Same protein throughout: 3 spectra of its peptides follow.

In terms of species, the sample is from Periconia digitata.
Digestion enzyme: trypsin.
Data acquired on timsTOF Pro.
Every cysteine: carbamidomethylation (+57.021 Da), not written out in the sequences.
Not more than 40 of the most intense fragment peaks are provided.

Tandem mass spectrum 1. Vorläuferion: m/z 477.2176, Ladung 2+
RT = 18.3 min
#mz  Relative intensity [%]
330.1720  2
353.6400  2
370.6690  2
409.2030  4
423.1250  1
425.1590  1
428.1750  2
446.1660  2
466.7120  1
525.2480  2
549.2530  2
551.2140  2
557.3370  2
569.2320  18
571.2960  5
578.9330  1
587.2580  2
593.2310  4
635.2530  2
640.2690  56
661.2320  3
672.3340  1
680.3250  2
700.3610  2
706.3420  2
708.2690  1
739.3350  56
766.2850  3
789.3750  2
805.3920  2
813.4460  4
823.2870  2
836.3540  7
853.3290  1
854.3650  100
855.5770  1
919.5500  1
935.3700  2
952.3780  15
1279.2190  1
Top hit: VDVACFDK
How sure: 0.99
Peaks accounted for: 854.3650 is y7 | 640.2690 is y5 | 739.3350 is y6 | 569.2320 is y4 | 836.3540 is y7-H2O | 409.2030 is y3 | 446.1660 is int DVAC | 423.1250 is int CFD

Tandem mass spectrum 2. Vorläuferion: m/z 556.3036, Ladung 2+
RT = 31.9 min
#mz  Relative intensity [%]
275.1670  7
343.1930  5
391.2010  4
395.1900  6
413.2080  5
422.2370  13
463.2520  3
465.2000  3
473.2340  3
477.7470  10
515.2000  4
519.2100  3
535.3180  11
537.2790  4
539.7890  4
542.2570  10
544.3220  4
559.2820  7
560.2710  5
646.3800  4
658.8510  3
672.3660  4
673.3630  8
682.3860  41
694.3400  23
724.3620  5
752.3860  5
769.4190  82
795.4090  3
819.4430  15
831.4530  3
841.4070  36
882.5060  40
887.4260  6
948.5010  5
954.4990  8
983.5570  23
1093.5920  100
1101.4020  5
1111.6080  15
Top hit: QTISFLFQK
How sure: 0.99
Peaks accounted for: 769.4190 is y6 | 682.3860 is y5 | 882.5060 is y7 | 983.5570 is y8 | 819.4430 is b7-H2O | 1111.6080 is precursor | 422.2370 is y3 | 535.3180 is y4 | 673.3630 is b6-NH3 | 275.1670 is y2 | 559.2820 is b5-H2O | 413.2080 is b4-NH3 | 752.3860 is y6-NH3 | 560.2710 is b5-NH3 | 343.1930 is b3 | 672.3660 is b6-H2O

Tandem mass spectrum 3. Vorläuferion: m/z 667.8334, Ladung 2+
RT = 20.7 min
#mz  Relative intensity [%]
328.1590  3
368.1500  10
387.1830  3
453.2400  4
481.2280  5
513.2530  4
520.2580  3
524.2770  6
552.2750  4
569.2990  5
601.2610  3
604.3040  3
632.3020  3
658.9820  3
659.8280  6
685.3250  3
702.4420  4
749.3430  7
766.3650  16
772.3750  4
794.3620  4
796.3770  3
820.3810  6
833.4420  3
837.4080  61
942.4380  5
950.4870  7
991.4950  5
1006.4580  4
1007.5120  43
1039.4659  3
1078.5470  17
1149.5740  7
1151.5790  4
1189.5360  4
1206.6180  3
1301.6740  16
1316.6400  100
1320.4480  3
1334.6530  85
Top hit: QGAAGLADQFTQK
How sure: 0.99
Peaks accounted for: 1334.6530 is precursor | 837.4080 is y7 | 1007.5120 is y9 | 1078.5470 is y10 | 766.3650 is y6 | 368.1500 is b5-NH3 | 749.3430 is y6-NH3 | 950.4870 is y8 | 1149.5740 is y11 | 820.3810 is y7-NH3 | 569.2990 is b7 | 481.2280 is b6-NH3 | 942.4380 is b10-NH3 | 794.3620 is b9-H2O | 552.2750 is b7-NH3 | 1206.6180 is y12 | 328.1590 is b4

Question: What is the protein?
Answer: Uncharacterized protein (PDIGIT_LOCUS4294, A0A9W4UAB1).

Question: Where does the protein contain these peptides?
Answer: QTISFLFQK (143-151), VDVACFDK (515-522), QGAAGLADQFTQK (989-1001).

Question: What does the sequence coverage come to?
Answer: 30 of 1317 amino acid residues (2%).